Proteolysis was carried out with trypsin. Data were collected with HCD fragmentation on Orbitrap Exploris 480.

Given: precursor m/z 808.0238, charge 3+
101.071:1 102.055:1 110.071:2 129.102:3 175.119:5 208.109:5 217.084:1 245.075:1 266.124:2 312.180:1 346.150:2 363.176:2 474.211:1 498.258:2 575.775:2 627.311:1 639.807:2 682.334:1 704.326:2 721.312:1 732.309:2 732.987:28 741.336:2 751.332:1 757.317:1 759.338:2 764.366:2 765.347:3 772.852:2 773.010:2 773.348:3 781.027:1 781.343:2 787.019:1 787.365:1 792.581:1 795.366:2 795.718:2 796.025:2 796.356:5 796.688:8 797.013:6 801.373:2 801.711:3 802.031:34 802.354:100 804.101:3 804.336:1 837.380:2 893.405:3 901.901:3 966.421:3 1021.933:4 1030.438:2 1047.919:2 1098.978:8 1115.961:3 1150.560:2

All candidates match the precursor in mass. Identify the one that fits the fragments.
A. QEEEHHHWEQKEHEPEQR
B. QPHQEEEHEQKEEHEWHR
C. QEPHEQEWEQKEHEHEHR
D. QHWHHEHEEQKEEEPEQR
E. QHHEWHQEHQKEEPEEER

B, i.e. QPHQEEEHEQKEEHEWHR.

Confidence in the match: confident
Peak annotations: y1 +R at 175.119 | y2 +H at 312.180 | y3 +W at 498.258 | y4 +E at 627.311 | y5 +H at 764.366 | y6 +E at 893.405 | y8 +KE at 1150.560 | y8^2 at 575.775 | y9^2 +Q at 639.807 | y10^2 +E at 704.326 | y11^2 +H at 772.852 | y12^2 +E at 837.380 | y13^2 +E at 901.901 | y14^2 +E at 966.421 | y15^2 +Q at 1030.438 | y16^2 +H at 1098.978 | y16^3 at 732.987 | b3 +QPH at 363.176 | b12^2 at 765.347 | y15-17^2 at 1021.933 | b2-18 at 208.109 | b3-17 at 346.150 | b4-17 at 474.211 | b6-17 at 732.309 | b17-17^2 at 1115.961 | a1 at 101.071 | precursor-18^3 at 802.031 | precursor-17^3 at 802.354 | internal HQ at 266.124 | Imm-E at 102.055 | Imm-H at 110.071 | y11^2 iso1 at 773.348